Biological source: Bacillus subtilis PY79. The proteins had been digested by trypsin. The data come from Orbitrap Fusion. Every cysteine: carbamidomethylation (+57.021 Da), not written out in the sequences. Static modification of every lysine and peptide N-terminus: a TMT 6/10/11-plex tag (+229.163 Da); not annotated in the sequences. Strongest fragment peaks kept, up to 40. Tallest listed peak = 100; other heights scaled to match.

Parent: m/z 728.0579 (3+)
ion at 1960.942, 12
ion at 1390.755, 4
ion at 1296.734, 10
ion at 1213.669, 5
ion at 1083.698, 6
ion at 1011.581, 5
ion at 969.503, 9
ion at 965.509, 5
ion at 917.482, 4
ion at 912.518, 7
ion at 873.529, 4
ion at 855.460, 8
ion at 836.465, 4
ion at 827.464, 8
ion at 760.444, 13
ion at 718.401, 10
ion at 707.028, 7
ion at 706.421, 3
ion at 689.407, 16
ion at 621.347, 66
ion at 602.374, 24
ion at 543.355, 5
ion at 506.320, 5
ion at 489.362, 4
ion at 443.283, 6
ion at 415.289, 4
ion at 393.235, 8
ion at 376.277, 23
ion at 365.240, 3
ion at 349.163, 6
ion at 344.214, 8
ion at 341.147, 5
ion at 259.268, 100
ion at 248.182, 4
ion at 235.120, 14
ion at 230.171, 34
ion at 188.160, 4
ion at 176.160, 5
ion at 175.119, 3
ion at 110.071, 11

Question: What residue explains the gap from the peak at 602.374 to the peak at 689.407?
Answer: The residue mass of serine (S) is 87.032, which matches the gap of 87.033.

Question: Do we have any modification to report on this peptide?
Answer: No, nothing to report.

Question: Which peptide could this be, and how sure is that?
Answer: YIDPHNPDQLASPEK (prob. 99%)

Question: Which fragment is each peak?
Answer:
immonium H: 110.071
tag ion: 230.171
PH internal: 235.120
PDQ internal: 341.147
PHN internal: 349.163
a1: 365.240
y1: 376.277
b1: 393.235
b2: 506.320
y3: 602.374
b3: 621.347
y4: 689.407
b4: 718.401
y5: 760.444
a5: 827.464
b5: 855.460
y6: 873.529
b6: 969.503
y9: 1213.669

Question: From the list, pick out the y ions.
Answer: y1, y3, y4, y5, y6 and y9.

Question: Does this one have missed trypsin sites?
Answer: Zero.

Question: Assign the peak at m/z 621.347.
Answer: Ion: b3. m/z: 621.347. Corresponds to the first 3 residues (YID), charge 1+.

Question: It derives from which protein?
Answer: Leucine--tRNA ligase (leuS, P36430), residues 503 to 517.